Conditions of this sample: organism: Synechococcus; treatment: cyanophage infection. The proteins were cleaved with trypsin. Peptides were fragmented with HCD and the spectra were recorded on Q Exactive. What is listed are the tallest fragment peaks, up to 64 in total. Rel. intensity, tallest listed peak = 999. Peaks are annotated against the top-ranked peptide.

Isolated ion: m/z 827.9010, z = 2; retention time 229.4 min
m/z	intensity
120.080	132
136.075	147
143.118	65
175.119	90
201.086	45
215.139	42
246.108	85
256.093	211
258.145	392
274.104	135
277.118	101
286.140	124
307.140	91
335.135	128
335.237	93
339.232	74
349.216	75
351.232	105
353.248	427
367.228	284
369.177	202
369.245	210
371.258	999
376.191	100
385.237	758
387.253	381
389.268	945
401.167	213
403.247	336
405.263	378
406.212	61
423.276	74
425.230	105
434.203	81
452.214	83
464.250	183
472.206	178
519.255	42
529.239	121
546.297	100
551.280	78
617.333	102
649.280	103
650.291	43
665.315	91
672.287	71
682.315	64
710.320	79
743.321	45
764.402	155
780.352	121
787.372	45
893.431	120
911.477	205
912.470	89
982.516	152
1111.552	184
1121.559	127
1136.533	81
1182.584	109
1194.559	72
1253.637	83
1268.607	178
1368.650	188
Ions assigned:
256.093	b2-H2O
369.177	b3-H2O
464.250	y4
1268.607	y11
136.075	imm. Y
274.104	b2
120.080	imm. F
1121.559	y10
780.352	y7
893.431	y8
649.280	b5
665.315	y6
246.108	a2
Peptide candidates:
  (+57.02)-DTLFDLLDSNPGYK [tentative, 45%]
  D(+57.02)TLFDLLDSNPGYK [doubtful, 20%]
Positional isomers that this scan does not fully resolve.
Neutral mass: 1653.787 Da